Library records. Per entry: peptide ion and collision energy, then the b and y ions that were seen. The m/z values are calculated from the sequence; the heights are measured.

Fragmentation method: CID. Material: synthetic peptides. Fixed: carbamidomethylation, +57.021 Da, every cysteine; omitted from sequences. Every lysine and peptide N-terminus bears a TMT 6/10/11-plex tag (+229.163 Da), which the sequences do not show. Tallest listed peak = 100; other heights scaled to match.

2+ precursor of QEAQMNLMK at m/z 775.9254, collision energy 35
358.229 44 b1
376.276 63 y1
487.271 78 b2
507.316 61 y2
558.308 46 b3
597.315 1 y8(2+)
620.400 38 y3
686.367 72 b4
734.443 52 y4
817.408 38 b5
865.484 62 y5
931.451 49 b6
993.542 52 y6
1044.535 72 b7
1064.579 100 y7
1175.575 67 b8
1193.622 86 y8

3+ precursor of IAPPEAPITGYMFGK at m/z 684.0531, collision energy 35
343.254 1 b1
376.276 25 y1
414.291 10 b2
433.297 54 y2
511.344 1 b3
516.773 6 y7(2+)
573.315 1 y8(2+)
580.366 100 y3
608.397 3 b4
621.841 16 y9(2+)
657.360 12 y10(2+)
711.406 19 y4
721.881 3 y11(2+)
737.440 25 b5
808.477 40 b6
818.934 1 y13(2+)
874.469 6 y5
905.529 3 b7
931.491 7 y6
1018.613 6 b8
1032.539 1 y7
1119.661 3 b9
1176.683 3 b10

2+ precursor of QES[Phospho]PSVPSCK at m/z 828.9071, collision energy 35
358.229 7 b1
376.276 4 y1
487.271 12 b2
536.306 3 y2
623.338 2 y3
654.270 3 b3
720.391 100 y4
751.323 1 b4
819.460 11 y5
906.492 2 y6
937.423 10 b6
1003.544 92 y7
1170.543 2 y8
1281.538 2 b9
1299.585 1 y9

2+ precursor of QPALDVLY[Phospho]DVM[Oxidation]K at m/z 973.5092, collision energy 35
358.229 73 b1
376.276 22 y1
455.282 4 b2
523.311 7 y2
526.319 19 b3
622.380 35 y3
639.403 25 b4
737.406 13 y4
746.372 4 y10(2+)
754.430 100 b5
794.898 15 y11(2+)
853.498 25 b6
966.582 3 b7
980.436 4 y5
1093.520 19 y6
1192.589 52 y7
1209.612 10 b8
1307.616 26 y8
1324.639 51 b9
1420.700 12 y9
1423.707 13 b10
1491.737 8 y10
1570.743 15 b11
1588.790 72 y11

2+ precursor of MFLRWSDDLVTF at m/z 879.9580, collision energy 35
267.134 2 y2
361.211 3 b1
508.279 7 b2
525.791 2 b6(2+)
569.780 1 y9(2+)
583.305 37 b7(2+)
621.363 11 b3
626.322 1 y10(2+)
640.818 100 b8(2+)
697.360 50 b9(2+)
699.856 1 y11(2+)
746.895 84 b10(2+)
777.464 9 b4
796.372 3 y7
797.418 41 b11(2+)
963.544 1 b5
982.452 1 y8
1050.576 2 b6
1138.553 2 y9
1165.603 4 b7
1251.637 1 y10
1280.630 4 b8
1393.714 6 b9
1398.705 3 y11
1492.782 8 b10

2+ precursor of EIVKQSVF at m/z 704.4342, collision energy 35
359.213 90 b1
472.297 100 b2
480.245 1 y4
525.331 4 y7(2+)
571.365 94 b3
572.361 32 b6(2+)
621.895 39 b7(2+)
837.503 69 y5
936.572 89 y6
1049.656 50 y7

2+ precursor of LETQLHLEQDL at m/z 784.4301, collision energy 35
343.254 2 b1
375.187 2 y3
472.297 4 b2
476.277 31 b6(2+)
504.230 2 y4
532.819 11 b7(2+)
573.345 2 b3
597.340 21 b8(2+)
617.314 4 y5
661.369 48 b9(2+)
701.403 14 b4
718.883 100 b10(2+)
754.373 12 y6
814.487 32 b5
867.457 3 y7
951.546 24 b6
1064.630 15 b7
1096.563 2 y9
1193.673 8 b8
1225.606 1 y10

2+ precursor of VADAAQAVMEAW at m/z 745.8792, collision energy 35
276.134 7 y2
405.177 4 y3
536.217 26 y4
586.340 4 b4
635.286 7 y5
657.377 7 b5
706.323 7 y6
785.435 15 b6
834.381 4 y7
856.473 26 b7
955.541 100 b8
1086.582 15 b9
1215.624 19 b10
1286.661 4 b11

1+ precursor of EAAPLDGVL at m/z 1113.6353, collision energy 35
359.213 11 b1
430.250 29 b2
501.287 51 b3
598.340 6 b4
613.356 9 y6
684.393 9 y7
711.424 11 b5
755.430 3 y8
826.451 100 b6
883.472 11 b7
982.541 40 b8

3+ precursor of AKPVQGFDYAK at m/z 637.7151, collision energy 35
301.207 4 b1
329.736 8 b2(2+)
376.276 17 y1
378.263 3 b3(2+)
427.797 18 b4(2+)
436.739 1 y5(2+)
447.313 23 y2
491.826 37 b5(2+)
520.337 19 b6(2+)
593.871 26 b7(2+)
610.376 59 y3
627.340 9 y9(2+)
651.385 100 b8(2+)
658.465 8 b2
725.403 17 y4
732.916 19 b9(2+)
768.435 12 b10(2+)
805.969 9 y10(2+)
854.586 5 b4
872.472 7 y5
929.493 15 y6
982.645 2 b5
1039.666 2 b6
1057.552 3 y7
1253.673 6 y9
1301.762 1 b8